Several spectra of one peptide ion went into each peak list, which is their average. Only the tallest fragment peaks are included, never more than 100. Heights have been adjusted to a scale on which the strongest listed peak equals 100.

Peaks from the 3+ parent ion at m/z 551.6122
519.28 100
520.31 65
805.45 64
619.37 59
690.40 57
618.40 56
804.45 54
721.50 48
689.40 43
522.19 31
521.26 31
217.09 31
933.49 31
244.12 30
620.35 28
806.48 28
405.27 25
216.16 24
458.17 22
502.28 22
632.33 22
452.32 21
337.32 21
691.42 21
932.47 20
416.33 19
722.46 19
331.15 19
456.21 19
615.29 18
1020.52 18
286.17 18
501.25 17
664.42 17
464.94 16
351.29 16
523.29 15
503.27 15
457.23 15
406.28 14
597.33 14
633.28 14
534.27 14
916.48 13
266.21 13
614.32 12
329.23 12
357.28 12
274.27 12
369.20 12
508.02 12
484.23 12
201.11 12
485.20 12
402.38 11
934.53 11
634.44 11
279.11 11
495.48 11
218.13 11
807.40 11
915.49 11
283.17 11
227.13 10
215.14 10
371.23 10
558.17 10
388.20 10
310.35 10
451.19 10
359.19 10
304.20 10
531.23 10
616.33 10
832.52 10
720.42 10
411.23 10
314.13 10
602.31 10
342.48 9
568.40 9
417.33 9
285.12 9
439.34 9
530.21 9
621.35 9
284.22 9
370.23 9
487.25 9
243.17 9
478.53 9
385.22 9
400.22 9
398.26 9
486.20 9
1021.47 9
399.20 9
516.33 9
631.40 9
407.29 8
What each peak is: 266.21: y2 +L(+6)K; 337.32: y3 +A; 452.32: y4 +D; 664.42: y6 +IV; 721.50: y7 +G; 279.11: b2 +YD; 522.19: b4 +QD; 619.37: b5 +P; 690.40: b6 +A; 804.45: b7 +N; 932.47: b8 +Q; 495.48: b9^2 +G; 602.31: b5-NH3; 620.35: b5+i; 691.42: b6+i; 722.46: y7+i
Top candidate: YDQDPANQGIVDAL(+6)K
Estimated confidence: 99%
Monoisotopic mass: 1651.8149 Da; Matched intensity: 24%; Source protein: Leucine-specific-binding protein (livK, P04816); Residues: 275-289; Protein's organism: Escherichia coli; Residues the ladder does not order: Y1-D2, Q3-D4, I10-V11, L14-K15

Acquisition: Organism of origin: Escherichia coli. Fragmentation was done with HCD. MS2 resolution: low (0.5 m/z tolerance).